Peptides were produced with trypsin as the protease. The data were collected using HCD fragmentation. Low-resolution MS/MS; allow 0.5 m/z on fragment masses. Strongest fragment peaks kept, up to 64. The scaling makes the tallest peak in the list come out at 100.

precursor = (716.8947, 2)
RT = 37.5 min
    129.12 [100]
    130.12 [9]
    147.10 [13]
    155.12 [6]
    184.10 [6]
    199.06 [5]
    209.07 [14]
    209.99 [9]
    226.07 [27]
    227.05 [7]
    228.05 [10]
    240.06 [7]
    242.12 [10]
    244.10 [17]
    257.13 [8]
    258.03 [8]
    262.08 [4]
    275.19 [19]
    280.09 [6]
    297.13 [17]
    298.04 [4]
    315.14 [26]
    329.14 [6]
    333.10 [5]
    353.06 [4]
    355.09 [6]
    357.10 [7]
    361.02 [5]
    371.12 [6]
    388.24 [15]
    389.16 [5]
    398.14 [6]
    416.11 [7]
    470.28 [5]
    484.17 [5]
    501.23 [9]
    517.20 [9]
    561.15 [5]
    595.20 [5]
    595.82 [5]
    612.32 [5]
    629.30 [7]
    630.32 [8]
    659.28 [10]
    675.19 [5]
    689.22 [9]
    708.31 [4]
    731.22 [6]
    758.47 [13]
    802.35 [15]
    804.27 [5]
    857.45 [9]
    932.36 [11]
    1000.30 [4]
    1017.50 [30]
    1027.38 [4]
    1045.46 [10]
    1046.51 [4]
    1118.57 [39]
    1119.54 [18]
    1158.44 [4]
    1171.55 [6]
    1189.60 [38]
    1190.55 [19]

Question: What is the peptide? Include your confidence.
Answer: DKATC[+57.0215]VEQILKK (99%)

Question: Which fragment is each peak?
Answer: y1-H2O 129.12 | y1 147.10 | b2-H2O 226.07 | b2 244.10 | y2-H2O 257.13 | y2 275.19 | b3-H2O 297.13 | b3 315.14 | y3 388.24 | y3 13C 389.16 | b4-H2O 398.14 | b4 416.11 | y4 501.23 | y10++ 595.20 | y5-NH3 612.32 | y5 629.30 | y11++ 659.28 | b6 675.19 | y6 758.47 | b7 804.27 | y7 857.45 | b8 932.36 | y8 1017.50 | b9-H2O 1027.38 | b9 1045.46 | b9 13C 1046.51 | y9 1118.57 | y9 13C 1119.54 | b10 1158.44 | y10-H2O 1171.55 | y10 1189.60 | y10 13C 1190.55